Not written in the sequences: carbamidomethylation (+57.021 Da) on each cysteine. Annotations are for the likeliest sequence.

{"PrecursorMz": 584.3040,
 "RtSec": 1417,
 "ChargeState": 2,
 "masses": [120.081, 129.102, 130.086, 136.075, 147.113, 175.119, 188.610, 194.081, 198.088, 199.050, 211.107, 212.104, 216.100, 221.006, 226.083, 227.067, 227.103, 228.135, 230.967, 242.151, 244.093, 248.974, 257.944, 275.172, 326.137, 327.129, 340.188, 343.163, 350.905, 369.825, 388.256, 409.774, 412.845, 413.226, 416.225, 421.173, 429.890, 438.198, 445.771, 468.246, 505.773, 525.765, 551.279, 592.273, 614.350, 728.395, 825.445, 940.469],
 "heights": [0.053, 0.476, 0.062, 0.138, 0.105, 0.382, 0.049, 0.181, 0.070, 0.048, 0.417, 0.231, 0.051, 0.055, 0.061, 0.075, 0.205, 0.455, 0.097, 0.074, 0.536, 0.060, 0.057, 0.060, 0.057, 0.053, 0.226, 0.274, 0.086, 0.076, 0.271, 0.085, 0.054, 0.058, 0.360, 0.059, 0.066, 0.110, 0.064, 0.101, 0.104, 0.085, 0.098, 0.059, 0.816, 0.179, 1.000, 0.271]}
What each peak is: 147.113 [y1], 275.172 [y2], 388.256 [y3], 614.350 [y5], 728.395 [y6], 825.445 [y7], 413.226 [y7++], 940.469 [y8], 228.135 [b2], 343.163 [b3], 129.102 [y1-H2O], 130.086 [y1-NH3], 525.765 [y9-H2O++], 211.107 [b2-NH3], 326.137 [b3-NH3], 212.104 [internal PN], 216.100 [internal QD-CO], 227.103 [internal PE], 242.151 [internal LQ], 244.093 [internal QD], 327.129 [internal DPN], 340.188 [internal PEL], 438.198 [internal PNPE], 468.246 [internal PELQ], 551.279 [internal PNPEL]
Rank 1: VQDPNPELQK
Est. probability: 0.99
Mods: none
Precursor error: +0.3 ppm
Share of listed intensity explained: 73%
Backbone bonds with an ion: 7 of 9

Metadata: This one is from Arabidopsis thaliana. Experimental condition: material: seedlings; time: 10 days growth; medium: liquid half-strength Murashige and Skoog with 1% sucrose; extract: microsomal fraction, anti-GFP immunoprecipitation. The proteins were cleaved with trypsin. How were the spectra acquired? On Q Exactive HF, using HCD.